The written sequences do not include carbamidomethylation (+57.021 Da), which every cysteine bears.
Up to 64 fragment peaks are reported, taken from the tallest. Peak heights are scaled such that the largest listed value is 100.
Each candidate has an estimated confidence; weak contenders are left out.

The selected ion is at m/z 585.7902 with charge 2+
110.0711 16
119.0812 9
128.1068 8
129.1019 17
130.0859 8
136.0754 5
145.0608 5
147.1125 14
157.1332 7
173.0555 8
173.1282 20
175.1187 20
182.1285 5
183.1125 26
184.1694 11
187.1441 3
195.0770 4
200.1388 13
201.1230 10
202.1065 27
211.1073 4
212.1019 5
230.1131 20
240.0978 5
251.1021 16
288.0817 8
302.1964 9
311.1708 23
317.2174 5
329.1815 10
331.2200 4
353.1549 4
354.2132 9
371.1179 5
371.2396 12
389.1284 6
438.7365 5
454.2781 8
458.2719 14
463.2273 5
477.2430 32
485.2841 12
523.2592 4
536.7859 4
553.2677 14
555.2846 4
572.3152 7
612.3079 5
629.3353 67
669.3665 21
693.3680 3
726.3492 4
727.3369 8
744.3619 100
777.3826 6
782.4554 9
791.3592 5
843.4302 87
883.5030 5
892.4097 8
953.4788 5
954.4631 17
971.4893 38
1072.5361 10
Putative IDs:
  DGDTLSQHGIK, probability 90%
Modified residues: none | Error: -1.6 ppm | Intensity explained: 15% | Bonds covered: 7 of 10 | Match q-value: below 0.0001 | Species: Mus musculus | Measured neutral mass: 1169.566 Da | Residues whose order the peaks leave open: D1-G2, S6-Q7, G9-I10
Marked peaks: 110.0711: Imm-H, 129.1019: y1-H2O, 130.0859: y1-NH3, 145.0608: a2, 147.1125: y1, 173.0555: b2, 288.0817: b3, 317.2174: y3, 371.1179: b4-H2O, 389.1284: b4, 454.2781: y4, 669.3665: y6, 782.4554: y7, 883.5030: y8

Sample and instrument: Species of origin: Mus musculus. The sample was digested using trypsin. Which instrument and fragmentation? Orbitrap Exploris 480 and HCD.